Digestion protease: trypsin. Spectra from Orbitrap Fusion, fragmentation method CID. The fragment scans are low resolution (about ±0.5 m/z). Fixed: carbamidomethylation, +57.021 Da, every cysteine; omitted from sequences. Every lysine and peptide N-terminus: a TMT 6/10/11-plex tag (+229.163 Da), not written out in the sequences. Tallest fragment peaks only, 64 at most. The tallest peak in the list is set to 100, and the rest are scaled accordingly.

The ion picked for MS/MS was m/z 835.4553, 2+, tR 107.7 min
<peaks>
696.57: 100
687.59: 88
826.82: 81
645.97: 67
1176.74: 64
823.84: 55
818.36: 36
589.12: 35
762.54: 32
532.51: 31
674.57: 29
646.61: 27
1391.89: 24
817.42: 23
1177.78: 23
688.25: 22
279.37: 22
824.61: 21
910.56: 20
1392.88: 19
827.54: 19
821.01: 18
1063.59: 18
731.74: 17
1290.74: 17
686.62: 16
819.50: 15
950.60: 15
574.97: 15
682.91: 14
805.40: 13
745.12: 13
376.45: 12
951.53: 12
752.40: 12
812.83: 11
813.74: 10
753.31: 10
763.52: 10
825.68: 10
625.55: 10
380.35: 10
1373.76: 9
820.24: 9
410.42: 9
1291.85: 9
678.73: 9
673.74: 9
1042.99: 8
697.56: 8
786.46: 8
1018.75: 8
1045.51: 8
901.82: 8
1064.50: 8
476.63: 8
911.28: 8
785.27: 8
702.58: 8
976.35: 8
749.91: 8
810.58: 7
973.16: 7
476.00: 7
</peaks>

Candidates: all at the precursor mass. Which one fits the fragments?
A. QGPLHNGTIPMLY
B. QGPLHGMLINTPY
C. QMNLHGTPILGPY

Final answer: B, QGPLHGMLINTPY.

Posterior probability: 99%
Annotated peaks:
279.37	y2
380.35	y3
1045.51	y9
625.55	b4
762.54	b5
410.42	b6++
950.60	b7
476.00	b7++
1063.59	b8
532.51	b8++
1176.74	b9
589.12	b9++
1290.74	b10
645.97	b10++
1391.89	b11
696.57	b11++
702.58	y6-H2O
1373.76	b11-H2O
826.82	p-H2O++
763.52	b5 13C
951.53	b7 13C
1064.50	b8 13C
1177.78	b9 13C
1291.85	b10 13C
1392.88	b11 13C